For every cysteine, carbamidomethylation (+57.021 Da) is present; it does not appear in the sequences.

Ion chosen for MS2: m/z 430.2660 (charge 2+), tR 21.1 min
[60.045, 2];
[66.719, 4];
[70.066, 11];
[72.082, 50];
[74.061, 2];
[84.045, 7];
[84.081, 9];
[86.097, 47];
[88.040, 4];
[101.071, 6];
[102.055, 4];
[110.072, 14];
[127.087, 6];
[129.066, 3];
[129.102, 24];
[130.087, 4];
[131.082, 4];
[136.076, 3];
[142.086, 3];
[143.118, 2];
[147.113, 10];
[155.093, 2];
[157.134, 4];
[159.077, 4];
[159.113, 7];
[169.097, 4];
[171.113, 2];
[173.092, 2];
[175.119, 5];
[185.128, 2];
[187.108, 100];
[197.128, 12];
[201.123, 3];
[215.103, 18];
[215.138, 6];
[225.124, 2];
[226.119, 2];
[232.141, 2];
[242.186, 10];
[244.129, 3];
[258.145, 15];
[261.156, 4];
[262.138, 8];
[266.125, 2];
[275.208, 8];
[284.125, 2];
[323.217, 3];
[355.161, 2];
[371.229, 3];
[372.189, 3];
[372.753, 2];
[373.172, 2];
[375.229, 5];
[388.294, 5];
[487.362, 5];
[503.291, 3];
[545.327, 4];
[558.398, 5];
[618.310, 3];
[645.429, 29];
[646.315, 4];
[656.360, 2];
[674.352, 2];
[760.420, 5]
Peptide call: DVSAVLKK
Estimated probability: 0.99
Elemental formula: C38H70N10O12
Calculated monoisotopic mass: 858.5175 Da
Mass error: -0.0 ppm
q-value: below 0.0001
Protein match: DofB protein (dofB, Q1D4M7)
Residues: 126-133
Neutral mass: 858.517 Da
Stretches of unproven order: none
Peak annotations: imm. S = 60.045, imm. V = 72.082, imm. K-NH3 = 84.081, imm. L/I = 86.097, a1 = 88.040, y1-H2O = 129.102, y1-NH3 = 130.087, int. SA-CO = 131.082, int. AV-CO = 143.118, y1 = 147.113, int. SA = 159.077, int. AV = 171.113, a2 = 187.108, b2 = 215.103, int. LK = 242.186, int. VSA = 258.145, y2 = 275.208, b3-H2O = 284.125, y6^2+ = 323.217, b4-H2O = 355.161, int. SAVL = 371.229, y7^2+ = 372.753, b4 = 373.172, y3 = 388.294, y4 = 487.362, y5 = 558.398, y6 = 645.429

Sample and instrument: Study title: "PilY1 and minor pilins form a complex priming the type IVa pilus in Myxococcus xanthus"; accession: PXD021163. Taxon: Myxococcus xanthus DK 1622. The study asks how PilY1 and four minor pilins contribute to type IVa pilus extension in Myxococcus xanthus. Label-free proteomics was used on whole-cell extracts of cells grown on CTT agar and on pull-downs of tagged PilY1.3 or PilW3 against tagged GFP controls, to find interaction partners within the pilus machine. The sample: strain: DK1622 derivative. Protein digestion was performed with trypsin. The measurements were made on Q Exactive.